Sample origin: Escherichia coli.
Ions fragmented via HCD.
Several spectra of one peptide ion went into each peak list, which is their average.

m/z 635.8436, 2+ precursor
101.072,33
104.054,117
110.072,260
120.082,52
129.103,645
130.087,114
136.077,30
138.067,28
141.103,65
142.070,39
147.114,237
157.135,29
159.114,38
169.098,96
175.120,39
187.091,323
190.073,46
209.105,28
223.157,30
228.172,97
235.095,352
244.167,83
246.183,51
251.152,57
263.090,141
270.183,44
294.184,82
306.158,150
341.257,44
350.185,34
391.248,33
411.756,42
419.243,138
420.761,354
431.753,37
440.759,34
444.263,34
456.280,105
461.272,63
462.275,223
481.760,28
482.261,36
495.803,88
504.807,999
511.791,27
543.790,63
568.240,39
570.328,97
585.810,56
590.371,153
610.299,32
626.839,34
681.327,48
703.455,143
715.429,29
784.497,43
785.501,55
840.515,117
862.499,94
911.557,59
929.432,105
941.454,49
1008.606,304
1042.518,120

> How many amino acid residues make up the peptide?
A total of 11 residues.

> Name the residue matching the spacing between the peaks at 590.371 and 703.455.
The gap amounts to 113.084; the matching residue is leucine or isoleucine (L/I) at residue mass 113.084.

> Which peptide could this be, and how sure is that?
MMPAHIKPAFK
Confidence in the match: 0.99

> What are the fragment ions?
147.11 y1 +K; 294.18 y2 +F; 462.28 y4 +PA; 590.37 y5 +K; 703.46 y6 +I; 840.52 y7 +H; 420.76 y7^2+; 911.56 y8 +A; 456.28 y8^2+; 1008.61 y9 +P; 504.81 y9^2+; 570.33 y10^2+ +M; 263.09 b2 +MM; 568.24 b5 +PAH; 681.33 b6 +I; 129.10 y1-H2O; 130.09 y1-NH3; 444.26 y4-H2O; 235.10 a2; 626.84 parent-H2O^2+; 141.10 int(PA-CO); 169.10 int(PA); 209.11 int(AH); 223.16 int(HI-CO); 251.15 int(HI); 306.16 int(PAH); 419.24 int(PAHI); 104.05 immonium M; 110.07 immonium H; 120.08 immonium F